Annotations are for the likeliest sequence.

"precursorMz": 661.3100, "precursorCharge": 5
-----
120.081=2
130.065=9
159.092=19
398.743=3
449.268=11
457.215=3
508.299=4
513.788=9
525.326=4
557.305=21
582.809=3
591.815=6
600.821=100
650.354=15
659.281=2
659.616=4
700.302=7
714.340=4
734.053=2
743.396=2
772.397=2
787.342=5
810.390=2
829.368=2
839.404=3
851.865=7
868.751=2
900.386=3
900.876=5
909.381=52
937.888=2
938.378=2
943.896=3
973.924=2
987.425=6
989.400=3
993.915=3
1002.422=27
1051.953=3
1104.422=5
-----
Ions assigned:
525.326 → y4
398.743 → y7^2
449.268 → y8^2
513.788 → y9^2
557.305 → y10^2
600.821 → y11^2
650.354 → y12^2
743.396 → y13^2
810.390 → y21^3
839.404 → y22^3
457.215 → b4
700.302 → b6
989.400 → b9
1104.422 → b10
851.865 → b15^2
909.381 → b16^2
1002.422 → b17^2
1051.953 → b18^2
508.299 → y4-NH3
591.815 → y11-H2O^2
993.915 → b17-NH3^2
159.092 → immonium W
Best candidate: ANRDQDSSDDERALEDWVSSETSALPRPR
Estimated probability: 99%
PTMs: none
Calculated mass: 3301.5196 Da
Intensity explained: 83%
Precursor neutral mass: 3301.514 Da

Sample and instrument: Sampled organism(s): Homo sapiens. Digest: trypsin. Peptide fragmentation: HCD.